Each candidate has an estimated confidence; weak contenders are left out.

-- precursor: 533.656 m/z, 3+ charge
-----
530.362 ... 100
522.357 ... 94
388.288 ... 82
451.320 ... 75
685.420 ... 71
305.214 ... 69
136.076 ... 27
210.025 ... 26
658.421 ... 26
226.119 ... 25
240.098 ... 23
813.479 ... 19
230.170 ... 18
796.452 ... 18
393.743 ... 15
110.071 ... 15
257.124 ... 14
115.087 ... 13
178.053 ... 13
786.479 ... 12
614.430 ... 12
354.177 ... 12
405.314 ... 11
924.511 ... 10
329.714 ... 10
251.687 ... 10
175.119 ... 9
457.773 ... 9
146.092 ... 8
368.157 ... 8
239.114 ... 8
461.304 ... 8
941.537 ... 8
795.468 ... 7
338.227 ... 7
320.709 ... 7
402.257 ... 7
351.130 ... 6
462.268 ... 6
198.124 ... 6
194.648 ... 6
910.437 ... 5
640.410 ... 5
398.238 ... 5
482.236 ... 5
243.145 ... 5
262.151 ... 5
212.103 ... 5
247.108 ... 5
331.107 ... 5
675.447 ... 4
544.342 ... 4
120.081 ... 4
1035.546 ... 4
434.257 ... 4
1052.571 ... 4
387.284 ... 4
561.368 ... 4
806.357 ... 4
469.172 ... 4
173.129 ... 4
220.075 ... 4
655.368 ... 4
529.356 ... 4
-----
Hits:
* K[TMTpro]PQQQYAK[TMTpro], probability 0.90
Modifications: a TMTpro tag on K1 and a TMTpro tag on K8
Elemental formula: C60[13C]14H121N15[15N]4O19
Explained intensity: 64%
Bonds covered: 6 of 7
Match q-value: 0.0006
Protein: Thioredoxin-related transmembrane protein 1 (Tmx1, Q8VBT0)
Residues the ladder does not order: K1-P2
Annotation: imm. Y at 136.076 | int(PQ-CO) at 198.124 | int(PQ) at 226.119 | int(QQ) at 257.124 | tag ion at 305.214 | b3-H2O^2 at 320.709 | b3^2 at 329.714 | int(PQQ) at 354.177 | b4^2 at 393.743 | a1 at 405.314 | y1 at 451.320 | b5^2 at 457.773 | int(PQQQ) at 482.236 | y2 at 522.357 | b2 at 530.362 | b3-H2O at 640.410 | b3 at 658.421 | y3 at 685.420 | b4 at 786.479 | y4-H2O at 795.468 | y4-NH3 at 796.452 | y4 at 813.479 | y5-NH3 at 924.511 | y5 at 941.537 | y6-NH3 at 1052.571

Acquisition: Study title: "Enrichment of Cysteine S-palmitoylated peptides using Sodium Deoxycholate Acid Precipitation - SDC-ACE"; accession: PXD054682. Organisms in this study: Acyrthosiphon pisum and Mus musculus. Sample conditions: material: tissue membrane protein fraction (pooled TMT mix of six tissues); tmt channels: kidney, heart, brain, liver, brown adipose tissue, white adipose tissue (2 replicates each), tissue mixture; extract: SDC-ACE enriched de-palmitoylated peptides; method: TMTpro labelling, high pH RP fractionation, Orbitrap Exploris 480, HCD; fraction: high pH fraction 04. Protease: trypsin. Precursors were fragmented using HCD.